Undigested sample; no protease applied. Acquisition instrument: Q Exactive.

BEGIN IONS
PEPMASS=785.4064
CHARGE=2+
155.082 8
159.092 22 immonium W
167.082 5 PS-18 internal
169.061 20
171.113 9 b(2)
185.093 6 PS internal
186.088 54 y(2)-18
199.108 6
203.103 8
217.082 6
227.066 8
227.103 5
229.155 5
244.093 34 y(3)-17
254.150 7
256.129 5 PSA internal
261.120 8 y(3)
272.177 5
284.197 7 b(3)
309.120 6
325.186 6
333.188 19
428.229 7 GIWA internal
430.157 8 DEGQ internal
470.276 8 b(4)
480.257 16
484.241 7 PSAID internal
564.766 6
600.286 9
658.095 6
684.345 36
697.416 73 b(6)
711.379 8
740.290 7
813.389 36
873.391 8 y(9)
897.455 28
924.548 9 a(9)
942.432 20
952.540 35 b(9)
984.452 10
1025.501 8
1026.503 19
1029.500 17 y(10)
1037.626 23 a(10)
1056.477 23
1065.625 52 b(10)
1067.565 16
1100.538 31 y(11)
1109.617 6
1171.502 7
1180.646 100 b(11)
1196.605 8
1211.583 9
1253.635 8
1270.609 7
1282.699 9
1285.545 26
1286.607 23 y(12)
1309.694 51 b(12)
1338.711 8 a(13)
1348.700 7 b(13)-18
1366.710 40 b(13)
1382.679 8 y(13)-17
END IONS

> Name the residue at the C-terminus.
Glycine, written G.

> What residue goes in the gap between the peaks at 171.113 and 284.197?
gap=113.084; residue=leucine or isoleucine (L/I); residue mass=113.084

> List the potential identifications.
{"IGIWARPSAIDEGQG": 0.99}

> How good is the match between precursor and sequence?
By calculation the m/z is 785.4046, which means an error of +2.3 ppm.

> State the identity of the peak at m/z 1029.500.
The ion at m/z 1029.500 is y(10), corresponding to the last 10 residues (RPSAIDEGQG), charge 1+.